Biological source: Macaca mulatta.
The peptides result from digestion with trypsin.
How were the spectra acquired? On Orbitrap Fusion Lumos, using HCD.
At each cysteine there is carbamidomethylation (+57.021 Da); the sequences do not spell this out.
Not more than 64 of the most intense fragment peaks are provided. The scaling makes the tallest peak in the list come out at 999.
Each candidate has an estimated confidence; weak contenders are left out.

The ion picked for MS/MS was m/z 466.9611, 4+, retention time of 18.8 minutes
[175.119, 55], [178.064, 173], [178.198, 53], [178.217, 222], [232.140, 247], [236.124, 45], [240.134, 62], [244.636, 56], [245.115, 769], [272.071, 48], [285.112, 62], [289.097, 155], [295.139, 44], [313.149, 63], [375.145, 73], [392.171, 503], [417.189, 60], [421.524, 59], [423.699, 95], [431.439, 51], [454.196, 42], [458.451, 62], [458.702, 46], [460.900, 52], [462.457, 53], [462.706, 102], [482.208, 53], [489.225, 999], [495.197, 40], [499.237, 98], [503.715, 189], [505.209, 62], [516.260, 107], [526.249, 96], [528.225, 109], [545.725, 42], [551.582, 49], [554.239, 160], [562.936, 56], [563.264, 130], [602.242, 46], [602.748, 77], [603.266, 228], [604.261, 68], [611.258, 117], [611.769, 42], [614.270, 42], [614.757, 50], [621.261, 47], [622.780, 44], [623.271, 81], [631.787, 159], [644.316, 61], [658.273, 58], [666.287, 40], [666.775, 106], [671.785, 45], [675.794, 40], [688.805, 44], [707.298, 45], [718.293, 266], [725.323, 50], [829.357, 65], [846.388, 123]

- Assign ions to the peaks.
  175.119 y1
232.140 y2
245.115 y4++
272.071 b2-NH3
289.097 b2
375.145 y3-NH3
392.171 y3
417.189 b3
421.524 b10+++
423.699 y7++
462.457 prec-H2O++++
462.706 prec-NH3++++
489.225 y4
495.197 y8-NH3++
499.237 b4-NH3
503.715 y8++
505.209 internal TCKD
516.260 b4
526.249 y13+++
545.725 y9-NH3++
554.239 y9++
602.748 y10-NH3++
603.266 y5
611.258 y10++
622.780 b10-H2O++
623.271 b10-NH3++
631.787 b10++
644.316 b5
666.287 y11-H2O++
666.775 y11-NH3++
688.805 b11++
718.293 y6
829.357 y7-NH3
846.388 y7

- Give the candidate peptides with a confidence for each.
  * CQKVQNTCKDNPCGR (very high)

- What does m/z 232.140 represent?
  m/z 232.140 is y2: the last 2 residues (GR), charge 1+.

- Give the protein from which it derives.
  Factor VII-activating protease (EGK_20075, G7N157), residues 108 to 122 (not unique: other genes encoding it, 1).

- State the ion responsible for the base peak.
  m/z 489.225, ion y4, the last 4 residues (PCGR), charge 1+.

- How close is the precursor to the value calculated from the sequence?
  Calculation gives m/z 466.9607, hence an error of +0.8 ppm.